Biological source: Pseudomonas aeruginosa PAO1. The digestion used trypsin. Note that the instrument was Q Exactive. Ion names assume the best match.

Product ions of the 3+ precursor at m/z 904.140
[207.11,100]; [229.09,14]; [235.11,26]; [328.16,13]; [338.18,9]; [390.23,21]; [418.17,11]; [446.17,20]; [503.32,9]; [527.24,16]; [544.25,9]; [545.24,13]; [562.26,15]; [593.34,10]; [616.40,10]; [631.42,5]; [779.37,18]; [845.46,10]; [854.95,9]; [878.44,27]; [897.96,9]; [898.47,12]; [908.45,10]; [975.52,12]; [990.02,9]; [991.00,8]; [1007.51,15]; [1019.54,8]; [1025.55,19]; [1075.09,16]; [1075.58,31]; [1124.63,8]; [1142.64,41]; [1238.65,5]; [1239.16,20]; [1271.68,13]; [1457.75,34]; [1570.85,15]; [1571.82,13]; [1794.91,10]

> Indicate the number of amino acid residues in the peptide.
27 residues in total.

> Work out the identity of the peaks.
ion	m/z
y(4)	390.23
y(5)	503.32
y(6)	616.40
y(8)	845.46
y(11)	1142.64
y(12)	1271.68
y(14)	1457.75
y(15)	1570.85
y(17)	1794.91
y(17)(2+)	897.96
y(19)(2+)	990.02
y(20)(2+)	1025.55
y(21)(2+)	1075.09
y(22)(2+)	1124.63
y(25)(2+)	1238.65
b(2)	235.11
b(6)	562.26
b(5)-NH3	446.17
b(6)-H2O	544.25
b(6)-NH3	545.24
a(2)	207.11
p-NH3(3+)	898.47
int. GGN	229.09
int. GGNV	328.16
int. ISH	338.18

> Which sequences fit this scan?
SFGGNVVAAISHLGEEPSINDLIGSVK - very strong

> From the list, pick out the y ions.
y4, y5, y6, y8, y11, y12, y14, y15, y17, y19, y20, y21, y22 and y25.

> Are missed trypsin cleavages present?
No.

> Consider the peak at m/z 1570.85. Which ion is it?
m/z 1570.85 is identified as y(15), representing the last 15 residues (LGEEPSINDLIGSVK), charge 1+.